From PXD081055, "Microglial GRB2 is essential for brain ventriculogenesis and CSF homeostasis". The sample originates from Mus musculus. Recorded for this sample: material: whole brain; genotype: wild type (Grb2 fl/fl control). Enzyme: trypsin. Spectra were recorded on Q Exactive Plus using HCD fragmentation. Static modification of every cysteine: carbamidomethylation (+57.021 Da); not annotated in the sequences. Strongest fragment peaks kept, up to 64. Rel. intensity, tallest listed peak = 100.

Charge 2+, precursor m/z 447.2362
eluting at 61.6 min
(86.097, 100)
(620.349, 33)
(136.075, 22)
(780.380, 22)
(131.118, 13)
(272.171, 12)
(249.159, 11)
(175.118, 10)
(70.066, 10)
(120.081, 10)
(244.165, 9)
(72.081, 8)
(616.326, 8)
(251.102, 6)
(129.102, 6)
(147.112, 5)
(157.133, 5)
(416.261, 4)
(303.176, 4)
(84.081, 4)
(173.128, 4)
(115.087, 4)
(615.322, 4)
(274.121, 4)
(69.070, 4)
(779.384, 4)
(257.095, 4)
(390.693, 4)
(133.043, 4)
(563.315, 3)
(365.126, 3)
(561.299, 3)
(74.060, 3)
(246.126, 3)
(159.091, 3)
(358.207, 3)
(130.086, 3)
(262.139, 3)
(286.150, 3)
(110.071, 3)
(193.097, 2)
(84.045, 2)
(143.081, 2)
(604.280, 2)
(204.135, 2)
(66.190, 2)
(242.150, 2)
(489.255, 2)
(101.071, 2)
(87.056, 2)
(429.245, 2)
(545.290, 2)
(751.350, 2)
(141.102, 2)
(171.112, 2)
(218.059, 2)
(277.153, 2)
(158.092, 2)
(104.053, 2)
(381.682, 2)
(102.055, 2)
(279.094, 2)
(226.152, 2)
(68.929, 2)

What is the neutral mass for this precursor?
The value is 892.458 Da, the product of (m/z − 1.00728) and 2.

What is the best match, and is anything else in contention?
#1 ICGFLQR, 98%

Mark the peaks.
ion	m/z
immonium Q-17	84.045
immonium L/I	86.097
immonium Q	101.071
immonium F	120.081
immonium C(cam)	133.043
y_1-17	158.092
y_1	175.118
int(CG)	218.059
int(LQ)	242.150
a_2	246.126
b_2	274.121
y_2-17	286.150
y_2	303.176
int(CGF)	365.126
y_6^2	390.693
y_3	416.261
y_5	620.349
y_6	780.380

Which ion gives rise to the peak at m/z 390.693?
m/z: 390.693 | Ion: y_6^2 | Description: the last 6 residues (CGFLQR), charge 2+